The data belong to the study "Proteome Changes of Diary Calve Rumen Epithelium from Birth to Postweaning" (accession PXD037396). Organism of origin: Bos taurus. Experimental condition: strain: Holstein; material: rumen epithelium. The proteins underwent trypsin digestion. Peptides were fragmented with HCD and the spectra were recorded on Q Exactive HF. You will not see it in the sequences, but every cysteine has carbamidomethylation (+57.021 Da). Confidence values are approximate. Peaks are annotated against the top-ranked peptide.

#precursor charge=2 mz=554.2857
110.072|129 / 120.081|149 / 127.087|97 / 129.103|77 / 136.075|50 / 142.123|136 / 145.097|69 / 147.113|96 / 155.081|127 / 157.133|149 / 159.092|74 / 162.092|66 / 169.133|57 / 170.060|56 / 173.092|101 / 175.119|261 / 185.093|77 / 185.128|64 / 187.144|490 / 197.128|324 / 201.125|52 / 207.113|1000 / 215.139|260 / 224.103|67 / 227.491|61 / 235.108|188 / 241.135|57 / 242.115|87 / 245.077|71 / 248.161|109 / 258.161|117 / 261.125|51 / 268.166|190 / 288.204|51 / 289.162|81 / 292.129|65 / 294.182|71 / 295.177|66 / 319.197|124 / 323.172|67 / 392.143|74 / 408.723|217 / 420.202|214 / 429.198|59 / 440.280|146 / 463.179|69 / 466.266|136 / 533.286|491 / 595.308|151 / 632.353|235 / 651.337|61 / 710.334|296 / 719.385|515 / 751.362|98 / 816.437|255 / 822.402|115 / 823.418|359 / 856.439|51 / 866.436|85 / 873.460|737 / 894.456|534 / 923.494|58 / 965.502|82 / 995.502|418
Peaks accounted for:
mz,ion
175.119,y1
289.162,y2
420.202,y3
533.286,y4
632.353,y5
719.385,y6
816.437,y7
408.723,y7++
873.460,y8
235.108,b2
292.129,b3
856.439,y8-NH3
207.113,a2
127.087,internal GP-CO
155.081,internal GP
185.093,internal PS
224.103,internal GPS-H2O
242.115,internal GPS
120.081,immonium F
Hits:
  SFGPSVIMNR - almost certain
Elemental formula: C48H78N14O14S
Calculated monoisotopic mass: 1106.5543 Da
Explained intensity: 45%
Species: Bos taurus
Observed mass: 1106.557 Da
Residues the ladder does not order: S1-F2